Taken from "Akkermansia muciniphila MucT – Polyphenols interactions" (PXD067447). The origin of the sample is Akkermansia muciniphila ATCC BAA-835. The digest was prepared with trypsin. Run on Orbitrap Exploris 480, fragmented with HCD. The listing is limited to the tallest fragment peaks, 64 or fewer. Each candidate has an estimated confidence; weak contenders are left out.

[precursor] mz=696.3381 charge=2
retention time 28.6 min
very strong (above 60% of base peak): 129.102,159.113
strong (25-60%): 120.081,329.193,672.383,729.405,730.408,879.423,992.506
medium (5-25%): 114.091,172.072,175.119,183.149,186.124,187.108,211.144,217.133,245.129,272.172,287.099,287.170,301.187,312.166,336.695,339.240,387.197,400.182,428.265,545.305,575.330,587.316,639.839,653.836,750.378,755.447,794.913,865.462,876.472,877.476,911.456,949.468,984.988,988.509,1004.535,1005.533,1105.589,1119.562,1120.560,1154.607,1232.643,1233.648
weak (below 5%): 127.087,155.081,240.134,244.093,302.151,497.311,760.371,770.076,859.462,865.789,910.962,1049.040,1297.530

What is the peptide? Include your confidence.
1) NGDIIEYSIPDR (fairly high, 90%)

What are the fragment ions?
y(7) at 879.423; y(8) at 992.506; b(3) at 287.099; y(1) at 175.119; y(6) at 750.378; b(2) at 172.072; y(3) at 387.197; y(5) at 587.316; b(4) at 400.182; y(9) at 1105.589
Apparently also in the isolation window: SVTGKPIKFSGEGEKLDQFGPFVPGR (4+), giving b(2) at 187.108; y(3) at 329.193; y(4) at 428.265; y(5) at 575.330; y(6) at 672.383; y(7) at 729.405; y(8) at 876.472; y(9) at 1004.535; y(10) at 1119.562; y(11) at 1232.643